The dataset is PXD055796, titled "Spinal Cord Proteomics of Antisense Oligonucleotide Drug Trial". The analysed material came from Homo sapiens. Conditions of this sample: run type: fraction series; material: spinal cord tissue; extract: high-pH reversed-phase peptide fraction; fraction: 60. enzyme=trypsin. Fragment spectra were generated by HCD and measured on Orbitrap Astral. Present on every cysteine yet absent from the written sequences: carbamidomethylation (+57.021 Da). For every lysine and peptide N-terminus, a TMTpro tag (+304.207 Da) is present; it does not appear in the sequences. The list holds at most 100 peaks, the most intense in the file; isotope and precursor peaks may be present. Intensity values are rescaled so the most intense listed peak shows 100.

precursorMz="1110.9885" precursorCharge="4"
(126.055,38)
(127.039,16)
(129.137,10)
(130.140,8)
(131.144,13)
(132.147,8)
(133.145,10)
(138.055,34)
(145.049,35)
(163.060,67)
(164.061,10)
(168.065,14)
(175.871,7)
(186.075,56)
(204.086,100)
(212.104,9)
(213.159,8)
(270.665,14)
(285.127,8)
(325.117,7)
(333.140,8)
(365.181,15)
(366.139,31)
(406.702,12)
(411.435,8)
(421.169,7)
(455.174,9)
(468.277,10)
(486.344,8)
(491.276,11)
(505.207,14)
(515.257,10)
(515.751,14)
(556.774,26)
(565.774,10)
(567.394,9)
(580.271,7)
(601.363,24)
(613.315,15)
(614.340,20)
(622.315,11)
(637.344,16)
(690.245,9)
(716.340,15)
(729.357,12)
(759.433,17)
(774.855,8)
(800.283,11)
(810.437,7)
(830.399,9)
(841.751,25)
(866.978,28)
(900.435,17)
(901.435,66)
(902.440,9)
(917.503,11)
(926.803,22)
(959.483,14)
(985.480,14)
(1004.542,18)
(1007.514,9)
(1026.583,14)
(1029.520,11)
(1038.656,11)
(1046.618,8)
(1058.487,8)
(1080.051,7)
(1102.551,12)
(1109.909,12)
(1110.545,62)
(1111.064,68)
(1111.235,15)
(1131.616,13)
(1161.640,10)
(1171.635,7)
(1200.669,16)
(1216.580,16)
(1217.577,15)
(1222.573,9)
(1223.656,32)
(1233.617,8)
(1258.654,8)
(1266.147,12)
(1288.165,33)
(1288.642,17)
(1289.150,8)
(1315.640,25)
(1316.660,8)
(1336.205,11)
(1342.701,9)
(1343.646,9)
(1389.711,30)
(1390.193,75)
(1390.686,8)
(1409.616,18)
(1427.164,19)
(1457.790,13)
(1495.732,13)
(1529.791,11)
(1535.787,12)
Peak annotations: 129.137 -> reporter ion, 130.140 -> reporter ion, 131.144 -> reporter ion, 132.147 -> reporter ion, 133.145 -> reporter ion, 138.055 -> HexNAc fragment oxonium, 168.065 -> HexNAc-2H2O oxonium, 186.075 -> HexNAc-H2O oxonium, 204.086 -> HexNAc oxonium, 333.140 -> internal SSAS, 366.139 -> HexHexNAc oxonium, 468.277 -> b1, 486.344 -> y4, 601.363 -> y5, 729.357 -> b3, 759.433 -> y7, 830.399 -> b4, 901.435 -> b5, 902.440 -> b5 iso1, 917.503 -> y9, 926.803 -> Y1^3, 1004.542 -> y10, 1216.580 -> y12-NH3, 1217.577 -> y12-NH3 iso1, 1233.617 -> y12, 1288.165 -> Y0^2, 1315.640 -> y13-NH3, 1342.701 -> b9, 1389.711 -> Y1^2, 1529.791 -> y15-NH3
Assignment: YTCTAQTIVDN[Glycan:HexNAc2Hex9]SSASADLVVR as its M+1 isotope (prob. 90%)
Chemical formula: C172[13C]7H296N30[15N]2O94S; Matched intensity: 36%; Cleavages seen: 10 of 20; From protein: Contactin-1 (CNTN1, Q12860); Protein's organism: Homo sapiens; Order not fixed by the main ion series: T2-C3, Q6-V9, D10-N11, S13-A14, S15-A16, L18-R21